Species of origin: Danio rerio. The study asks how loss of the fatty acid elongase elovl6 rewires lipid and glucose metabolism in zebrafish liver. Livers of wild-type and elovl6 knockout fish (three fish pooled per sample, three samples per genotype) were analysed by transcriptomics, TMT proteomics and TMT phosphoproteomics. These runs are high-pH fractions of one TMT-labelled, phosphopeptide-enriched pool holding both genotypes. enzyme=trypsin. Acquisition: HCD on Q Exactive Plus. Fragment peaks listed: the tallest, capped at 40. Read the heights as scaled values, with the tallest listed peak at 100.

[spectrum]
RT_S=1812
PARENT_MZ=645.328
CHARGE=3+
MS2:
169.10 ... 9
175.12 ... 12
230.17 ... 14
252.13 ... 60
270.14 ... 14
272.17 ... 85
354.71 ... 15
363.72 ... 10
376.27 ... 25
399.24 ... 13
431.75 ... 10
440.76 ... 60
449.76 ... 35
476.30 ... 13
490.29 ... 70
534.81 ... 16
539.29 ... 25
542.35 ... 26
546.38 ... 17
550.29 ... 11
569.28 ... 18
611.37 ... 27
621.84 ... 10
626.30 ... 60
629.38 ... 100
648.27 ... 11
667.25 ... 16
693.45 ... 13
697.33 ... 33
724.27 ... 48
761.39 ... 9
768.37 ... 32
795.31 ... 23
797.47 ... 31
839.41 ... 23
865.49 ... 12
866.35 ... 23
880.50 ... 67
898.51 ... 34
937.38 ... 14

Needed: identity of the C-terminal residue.
R, that is, arginine.

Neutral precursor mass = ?
Mass (neutral) 1932.962 Da, computed as (m/z − 1.00728) × 3.

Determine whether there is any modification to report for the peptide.
Yes, it is modified: a TMT 6/10/11-plex tag on the N-terminus and phosphorylation on S17.

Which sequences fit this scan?
[TMT6plex]-LAGASPATVAAAGGGNS[Phospho]PR
P(correct): 99%

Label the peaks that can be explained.
175.12	y1
272.17	y2
667.25	y6
724.27	y7
795.31	y8
866.35	y9
937.38	y10
542.35	b4
629.38	b5
797.47	b7
898.51	b8
569.28	y6-98
626.30	y7-98
697.33	y8-98
768.37	y9-98
839.41	y10-98
611.37	b5-18
880.50	b8-18
169.10	int. PA
252.13	int. PAT-18
270.14	int. PAT
230.17	intact tag

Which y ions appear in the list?
y1, y2, y6, y7, y8, y9 and y10.

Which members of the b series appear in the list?
b4, b5, b7 and b8.

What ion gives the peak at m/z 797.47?
Assignment for m/z 797.47: b7, i.e. the first 7 residues (LAGASPA), charge 1+.